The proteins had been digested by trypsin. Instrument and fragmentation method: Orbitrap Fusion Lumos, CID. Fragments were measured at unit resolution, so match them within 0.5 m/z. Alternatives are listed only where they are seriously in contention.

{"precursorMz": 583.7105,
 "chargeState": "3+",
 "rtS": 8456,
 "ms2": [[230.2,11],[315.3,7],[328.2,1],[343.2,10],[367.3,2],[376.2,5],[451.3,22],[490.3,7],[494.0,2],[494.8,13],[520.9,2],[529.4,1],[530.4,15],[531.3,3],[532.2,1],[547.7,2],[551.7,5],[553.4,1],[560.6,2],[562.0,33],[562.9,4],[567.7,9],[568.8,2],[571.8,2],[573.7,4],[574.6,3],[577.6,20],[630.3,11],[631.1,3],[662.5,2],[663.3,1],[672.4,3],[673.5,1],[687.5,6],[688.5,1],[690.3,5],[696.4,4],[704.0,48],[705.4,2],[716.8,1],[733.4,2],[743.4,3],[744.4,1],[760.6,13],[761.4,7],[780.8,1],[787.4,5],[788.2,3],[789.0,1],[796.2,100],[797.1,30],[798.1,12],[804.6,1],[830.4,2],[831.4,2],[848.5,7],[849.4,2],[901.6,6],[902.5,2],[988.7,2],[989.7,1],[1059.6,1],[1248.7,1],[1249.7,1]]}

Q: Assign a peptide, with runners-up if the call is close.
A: [TMT6plex]-IFSIASPAK[TMT6plex]K[TMT6plex]
Confidence: secure, 99%
Other contenders: none

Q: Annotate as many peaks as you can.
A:
  704.0 y(9)++
  451.3 y(4)++
  577.6 precursor-H2O+++
  530.4 y(6)++
  494.8 y(5)++
  630.3 y(8)++
  343.2 b(1)
  848.5 b(6)
  490.3 b(2)
  315.3 a(1)
  901.6 y(4)
  687.5 b(9)++
  690.3 b(4)
  376.2 y(1)
  672.4 b(4)-H2O
  743.4 b(5)-H2O
  988.7 y(5)
  830.4 b(6)-H2O
  849.4 b(6) M+1
  902.5 y(4) M+1
  744.4 b(5)-H2O M+1
  673.5 b(4)-H2O M+1
  989.7 y(5) M+1

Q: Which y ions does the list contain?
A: y1, y4, y5, y6, y8 and y9.

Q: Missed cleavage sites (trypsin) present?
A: n = 1; after K9.

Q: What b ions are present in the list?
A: b1, b2, b4, b6 and b9.